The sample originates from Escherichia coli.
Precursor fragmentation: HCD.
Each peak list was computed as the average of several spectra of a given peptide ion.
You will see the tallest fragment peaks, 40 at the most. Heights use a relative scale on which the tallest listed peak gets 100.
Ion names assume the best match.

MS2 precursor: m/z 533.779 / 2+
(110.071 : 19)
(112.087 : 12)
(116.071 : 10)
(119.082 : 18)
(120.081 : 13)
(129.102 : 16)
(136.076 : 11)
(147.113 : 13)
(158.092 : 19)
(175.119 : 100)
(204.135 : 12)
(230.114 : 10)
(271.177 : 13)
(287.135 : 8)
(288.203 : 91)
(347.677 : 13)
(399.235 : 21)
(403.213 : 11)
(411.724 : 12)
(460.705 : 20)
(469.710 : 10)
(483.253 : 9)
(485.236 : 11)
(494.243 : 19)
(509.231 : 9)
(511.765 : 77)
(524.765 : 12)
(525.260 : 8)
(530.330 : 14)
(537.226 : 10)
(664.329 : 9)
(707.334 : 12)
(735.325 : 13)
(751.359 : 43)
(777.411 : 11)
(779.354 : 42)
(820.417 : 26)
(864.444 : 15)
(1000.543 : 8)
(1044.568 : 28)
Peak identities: 175.119 (y1) | 288.203 (y2) | 530.330 (y4) | 483.253 (y8^2) | 230.114 (b2) | 287.135 (b3) | 537.226 (b5) | 779.354 (b7) | 158.092 (y1-NH3) | 271.177 (y2-NH3) | 399.235 (y3-H2O) | 664.329 (y5-NH3) | 820.417 (y7-NH3) | 509.231 (a5) | 751.359 (a7) | 112.087 (imm. R-NH3)
Sequence: TQGVELEIR with a sodium ion in place of a proton (+21.982 Da); the site is not settled (prob. 99%)
From protein: Outer membrane lipoprotein SlyB (slyB, P0A905) | Organism: Escherichia coli